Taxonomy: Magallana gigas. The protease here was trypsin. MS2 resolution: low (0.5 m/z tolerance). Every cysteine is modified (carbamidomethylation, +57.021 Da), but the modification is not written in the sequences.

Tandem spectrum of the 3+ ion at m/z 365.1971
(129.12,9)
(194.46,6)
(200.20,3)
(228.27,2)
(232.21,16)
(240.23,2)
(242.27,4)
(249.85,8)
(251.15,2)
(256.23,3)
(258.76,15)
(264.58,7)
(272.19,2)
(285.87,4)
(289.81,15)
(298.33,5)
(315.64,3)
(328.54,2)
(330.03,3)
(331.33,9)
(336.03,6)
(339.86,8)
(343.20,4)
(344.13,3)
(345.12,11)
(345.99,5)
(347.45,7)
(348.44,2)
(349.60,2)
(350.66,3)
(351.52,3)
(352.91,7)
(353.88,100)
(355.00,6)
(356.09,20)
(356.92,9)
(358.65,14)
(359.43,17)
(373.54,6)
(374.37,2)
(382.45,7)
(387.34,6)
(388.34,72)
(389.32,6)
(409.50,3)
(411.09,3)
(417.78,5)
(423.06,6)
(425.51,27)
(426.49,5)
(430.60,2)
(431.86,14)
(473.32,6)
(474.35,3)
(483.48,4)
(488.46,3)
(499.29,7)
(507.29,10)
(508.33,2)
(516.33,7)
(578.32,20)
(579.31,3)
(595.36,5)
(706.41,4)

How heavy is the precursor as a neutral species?
First m/z − 1.00728, then × 3: 1092.569 Da.

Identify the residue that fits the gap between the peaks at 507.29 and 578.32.
Gap of 71.03 observed, consistent with residue mass 71.04 for alanine (A).

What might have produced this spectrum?
KQSYAQGVGR - 99%

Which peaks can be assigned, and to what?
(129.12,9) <b2++>
(194.46,6) <unassigned>
(200.20,3) <unassigned>
(228.27,2) <unassigned>
(232.21,16) <y2+>
(240.23,2) <b2-NH3+>
(242.27,4) <unassigned>
(249.85,8) <unassigned>
(251.15,2) <unassigned>
(256.23,3) <unassigned>
(258.76,15) <y5++>
(264.58,7) <unassigned>
(272.19,2) <unassigned>
(285.87,4) <unassigned>
(289.81,15) <b5++>
(298.33,5) <unassigned>
(315.64,3) <unassigned>
(328.54,2) <unassigned>
(330.03,3) <unassigned>
(331.33,9) <y3+>
(336.03,6) <unassigned>
(339.86,8) <unassigned>
(343.20,4) <unassigned>
(344.13,3) <unassigned>
(345.12,11) <unassigned>
(345.99,5) <unassigned>
(347.45,7) <unassigned>
(348.44,2) <unassigned>
(349.60,2) <unassigned>
(350.66,3) <unassigned>
(351.52,3) <unassigned>
(352.91,7) <unassigned>
(353.88,100) <b6++>
(355.00,6) <unassigned>
(356.09,20) <unassigned>
(356.92,9) <unassigned>
(358.65,14) <unassigned>
(359.43,17) <p-H2O+++>
(373.54,6) <unassigned>
(374.37,2) <unassigned>
(382.45,7) <unassigned>
(387.34,6) <unassigned>
(388.34,72) <y4+>
(389.32,6) <y4+ iso1>
(409.50,3) <unassigned>
(411.09,3) <unassigned>
(417.78,5) <unassigned>
(423.06,6) <unassigned>
(425.51,27) <unassigned>
(426.49,5) <unassigned>
(430.60,2) <unassigned>
(431.86,14) <b8++>
(473.32,6) <unassigned>
(474.35,3) <unassigned>
(483.48,4) <unassigned>
(488.46,3) <unassigned>
(499.29,7) <unassigned>
(507.29,10) <b4+>
(508.33,2) <b4+ iso1>
(516.33,7) <y5+>
(578.32,20) <b5+>
(579.31,3) <b5+ iso1>
(595.36,5) <unassigned>
(706.41,4) <b6+>

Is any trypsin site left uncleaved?
1, namely after K1.

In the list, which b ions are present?
b2, b4, b5, b6 and b8.

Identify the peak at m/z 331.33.
Peak at m/z 331.33, assigned y3+: the last 3 residues (VGR), charge 1+.

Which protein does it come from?
Uncharacterized protein (CGI_10007879, K1PND3), residues 51 to 60; it is shared, with other genes numbering 11.